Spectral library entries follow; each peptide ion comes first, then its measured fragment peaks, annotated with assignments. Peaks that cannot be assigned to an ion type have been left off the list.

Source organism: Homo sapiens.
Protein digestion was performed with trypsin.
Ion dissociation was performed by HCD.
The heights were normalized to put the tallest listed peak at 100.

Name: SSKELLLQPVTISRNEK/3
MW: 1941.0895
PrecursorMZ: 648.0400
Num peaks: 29
101.07 33 imm Q
102.06 15 imm E
129.10 100 y1-H2O
130.09 7 y1-NH3
147.11 9 y1
169.13 26 int(PV-CO)
197.13 16 int(PV)
199.18 17 int(LL-CO)
216.14 8 int(SK)
226.12 7 int(QP)
227.18 10 int(LL)
242.15 11 int(LQ)
243.13 11 int(EL)
298.18 8 int(PVT)
414.20 10 b4-H2O
432.21 13 b4
522.30 13 y9++
545.30 18 b5
577.81 13 y10-NH3++
633.33 19 y5
640.36 8 b6-H2O
658.38 39 b6
746.41 17 y6
771.47 13 b7
847.46 62 y7
946.53 13 y8
1026.55 9 y9-NH3
1043.59 84 y9
1154.61 8 y10-NH3
P(correct): 99%